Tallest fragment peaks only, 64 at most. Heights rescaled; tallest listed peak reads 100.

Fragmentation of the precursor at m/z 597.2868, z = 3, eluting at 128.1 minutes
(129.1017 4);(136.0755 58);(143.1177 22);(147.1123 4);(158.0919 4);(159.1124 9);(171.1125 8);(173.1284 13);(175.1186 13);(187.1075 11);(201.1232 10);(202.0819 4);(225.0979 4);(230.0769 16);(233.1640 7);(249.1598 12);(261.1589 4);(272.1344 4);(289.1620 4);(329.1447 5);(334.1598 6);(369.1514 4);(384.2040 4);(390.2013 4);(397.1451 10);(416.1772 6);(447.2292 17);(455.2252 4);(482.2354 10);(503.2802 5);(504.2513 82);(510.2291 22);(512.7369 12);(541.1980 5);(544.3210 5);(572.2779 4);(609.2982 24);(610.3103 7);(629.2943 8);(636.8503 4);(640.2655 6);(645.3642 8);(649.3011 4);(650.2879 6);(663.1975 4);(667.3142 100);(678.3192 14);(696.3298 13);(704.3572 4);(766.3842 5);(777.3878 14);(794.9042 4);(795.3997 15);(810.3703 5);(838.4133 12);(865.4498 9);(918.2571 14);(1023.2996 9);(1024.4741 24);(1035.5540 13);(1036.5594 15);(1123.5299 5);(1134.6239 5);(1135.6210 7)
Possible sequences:
1) SGDHIVSVNDVYGGTNR | 99%
Modified residues: none
Formula: C74H116N24O28
Calculated mass: 1788.8391 Da
Error: -0.3 ppm
Source protein: cystathionine gamma-lyase (TRIADDRAFT_36312, B3S3W7)
Protein positions: 92-108
Measured neutral mass: 1788.839 Da
Labelled peaks: Imm-Y = 136.0755; y1-NH3 = 158.0919; internal VS-CO = 159.1124; y1 = 175.1186; internal VS = 187.1075; internal ND-CO = 202.0819; internal ND = 230.0769; y2-NH3 = 272.1344; y2 = 289.1620; internal VND = 329.1447; y6(2+) = 334.1598; a4 = 369.1514; b4 = 397.1451; internal SVND = 416.1772; y4 = 447.2292; b9(2+) = 455.2252; a5 = 482.2354; y5 = 504.2513; b5 = 510.2291; b10(2+) = 512.7369; b6 = 609.2982; y6-H2O = 649.3011; y6-NH3 = 650.2879; y6 = 667.3142; b7-H2O = 678.3192; b7 = 696.3298; y7 = 766.3842; b8-H2O = 777.3878; b8 = 795.3997; b10 = 1024.4741; b11 = 1123.5299
Another precursor seems to contribute: ISNDSHVGLGYTQQLR/3 at m/z 596.64, with b2 = 201.1232; y4 = 544.3210; y5 = 645.3642; b8 = 810.3703; y7 = 865.4498; y9 = 1035.5540; y10 = 1134.6239

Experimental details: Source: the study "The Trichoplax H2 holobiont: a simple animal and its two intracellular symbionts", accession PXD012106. Taxonomy: Trichoplax sp. H2. Experimental condition: material: whole animals. Cleavage enzyme: trypsin. Acquisition details: instrument Q Exactive, fragmentation HCD.